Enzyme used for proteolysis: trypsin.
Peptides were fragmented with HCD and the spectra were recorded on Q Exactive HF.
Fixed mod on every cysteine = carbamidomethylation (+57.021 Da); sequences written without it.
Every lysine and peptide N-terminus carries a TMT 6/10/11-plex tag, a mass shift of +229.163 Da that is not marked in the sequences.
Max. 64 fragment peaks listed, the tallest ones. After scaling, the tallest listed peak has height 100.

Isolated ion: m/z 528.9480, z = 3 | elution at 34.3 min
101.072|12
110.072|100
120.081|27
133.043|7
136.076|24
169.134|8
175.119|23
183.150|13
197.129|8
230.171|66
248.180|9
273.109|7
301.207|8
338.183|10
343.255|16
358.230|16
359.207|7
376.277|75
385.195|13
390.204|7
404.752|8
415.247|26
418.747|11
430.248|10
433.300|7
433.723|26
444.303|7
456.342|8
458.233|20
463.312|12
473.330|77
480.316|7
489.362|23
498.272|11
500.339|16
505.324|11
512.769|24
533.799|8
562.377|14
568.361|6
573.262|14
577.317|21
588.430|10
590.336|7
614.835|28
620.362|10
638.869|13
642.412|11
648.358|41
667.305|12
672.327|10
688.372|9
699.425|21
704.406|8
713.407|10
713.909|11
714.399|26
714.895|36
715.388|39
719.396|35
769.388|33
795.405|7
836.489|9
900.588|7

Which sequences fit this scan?
AEFAAPPVDAPDR, 0.99

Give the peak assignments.
tag ion (230.171), b4 (648.358), b5 (719.396), y7 (769.388), Imm-F (120.081), y8 2+ (433.723), y1 (175.119), b3 (577.317), y4 (458.233), y5 (573.262), y7 2+ (385.195), y6 (672.327), b2 (430.248), a4 (620.362), b1 (301.207)